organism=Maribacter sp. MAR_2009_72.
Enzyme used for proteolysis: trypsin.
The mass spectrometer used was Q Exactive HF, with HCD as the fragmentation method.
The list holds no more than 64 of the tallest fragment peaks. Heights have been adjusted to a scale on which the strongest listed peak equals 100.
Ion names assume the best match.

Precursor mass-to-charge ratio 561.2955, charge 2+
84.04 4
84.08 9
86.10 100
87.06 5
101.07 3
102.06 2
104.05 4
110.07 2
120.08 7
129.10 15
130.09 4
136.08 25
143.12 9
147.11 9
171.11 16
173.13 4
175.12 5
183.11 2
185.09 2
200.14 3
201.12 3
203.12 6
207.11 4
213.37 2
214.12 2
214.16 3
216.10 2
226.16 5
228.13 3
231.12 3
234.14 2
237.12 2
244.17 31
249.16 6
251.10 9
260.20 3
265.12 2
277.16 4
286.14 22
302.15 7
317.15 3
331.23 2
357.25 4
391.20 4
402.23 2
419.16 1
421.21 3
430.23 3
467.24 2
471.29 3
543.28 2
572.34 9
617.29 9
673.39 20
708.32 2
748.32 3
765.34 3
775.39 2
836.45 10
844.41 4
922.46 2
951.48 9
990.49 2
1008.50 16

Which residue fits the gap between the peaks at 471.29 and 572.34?
That is a gap of 101.05, so it matches threonine (T) (residue mass 101.05).

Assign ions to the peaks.
* 86.10 = imm. L/I
* 244.17 = y2
* 136.08 = imm. Y
* 286.14 = b3
* 673.39 = y6
* 171.11 = b2
* 1008.50 = y9
* 129.10 = y1-H2O
* 836.45 = y7
* 572.34 = y5
* 84.08 = imm. K-NH3
* 951.48 = y8
* 143.12 = a2
* 147.11 = y1
* 226.16 = y2-H2O
* 87.06 = imm. N
* 357.25 = y3
* 130.09 = y1-NH3
* 471.29 = y4
* 228.13 = internal NL
* 748.32 = b7-NH3
* 765.34 = b7
* 317.15 = internal TTN
* 200.14 = internal NL-CO
* 430.23 = internal TTNL
* 216.10 = internal TN
* 467.24 = y8-H2O^2
* 990.49 = y9-H2O
* 265.12 = internal YT
* 237.12 = internal YT-CO

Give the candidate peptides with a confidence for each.
LGDYTTNLPK
Match confidence: confident
Close rivals: -

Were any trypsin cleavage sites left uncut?
None present.

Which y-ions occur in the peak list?
y1, y2, y3, y4, y5, y6, y7, y8 and y9.